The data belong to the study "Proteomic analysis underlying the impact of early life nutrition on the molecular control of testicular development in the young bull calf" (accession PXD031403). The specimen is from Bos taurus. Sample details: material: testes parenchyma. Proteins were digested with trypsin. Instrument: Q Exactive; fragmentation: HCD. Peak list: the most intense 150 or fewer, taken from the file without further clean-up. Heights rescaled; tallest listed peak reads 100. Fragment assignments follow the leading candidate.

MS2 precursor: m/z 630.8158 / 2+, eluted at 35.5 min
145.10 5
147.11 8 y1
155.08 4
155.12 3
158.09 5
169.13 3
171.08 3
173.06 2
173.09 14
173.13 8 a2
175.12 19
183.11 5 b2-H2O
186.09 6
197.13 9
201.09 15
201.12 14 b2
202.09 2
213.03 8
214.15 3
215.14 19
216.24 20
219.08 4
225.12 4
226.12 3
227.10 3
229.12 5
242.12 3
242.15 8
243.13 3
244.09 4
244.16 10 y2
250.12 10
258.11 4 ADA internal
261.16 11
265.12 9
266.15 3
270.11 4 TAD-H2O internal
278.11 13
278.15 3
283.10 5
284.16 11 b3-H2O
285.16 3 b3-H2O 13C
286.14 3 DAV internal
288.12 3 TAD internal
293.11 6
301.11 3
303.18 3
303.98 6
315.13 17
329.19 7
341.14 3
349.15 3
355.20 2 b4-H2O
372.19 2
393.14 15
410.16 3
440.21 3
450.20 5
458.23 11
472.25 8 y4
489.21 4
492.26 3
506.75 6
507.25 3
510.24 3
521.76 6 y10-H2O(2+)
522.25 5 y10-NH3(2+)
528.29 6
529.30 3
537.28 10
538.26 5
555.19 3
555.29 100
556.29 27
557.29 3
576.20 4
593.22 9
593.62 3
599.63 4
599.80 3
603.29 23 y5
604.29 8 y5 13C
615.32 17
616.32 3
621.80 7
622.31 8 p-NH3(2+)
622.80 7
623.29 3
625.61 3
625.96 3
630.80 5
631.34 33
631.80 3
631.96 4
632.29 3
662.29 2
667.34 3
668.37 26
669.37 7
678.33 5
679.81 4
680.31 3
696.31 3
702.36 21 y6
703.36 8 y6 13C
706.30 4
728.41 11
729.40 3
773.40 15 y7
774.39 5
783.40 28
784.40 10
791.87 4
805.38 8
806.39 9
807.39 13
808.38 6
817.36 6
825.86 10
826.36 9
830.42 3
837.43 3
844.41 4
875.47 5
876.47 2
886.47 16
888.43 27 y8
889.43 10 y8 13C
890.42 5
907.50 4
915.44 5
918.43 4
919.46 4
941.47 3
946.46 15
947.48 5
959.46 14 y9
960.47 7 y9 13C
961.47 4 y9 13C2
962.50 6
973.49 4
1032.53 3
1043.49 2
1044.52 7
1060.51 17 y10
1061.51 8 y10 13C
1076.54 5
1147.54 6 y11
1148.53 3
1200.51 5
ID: LSTADAVMNNPK
Posterior probability: 0.99
Other possibilities: none
PTMs: none
Error: -0.7 ppm
Explained intensity: 23%
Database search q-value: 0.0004
From protein: Hemoglobin subunit beta (HBB, P02070)
Position in protein: 47-58
Taxon: Bos taurus
Residues the ladder does not order: none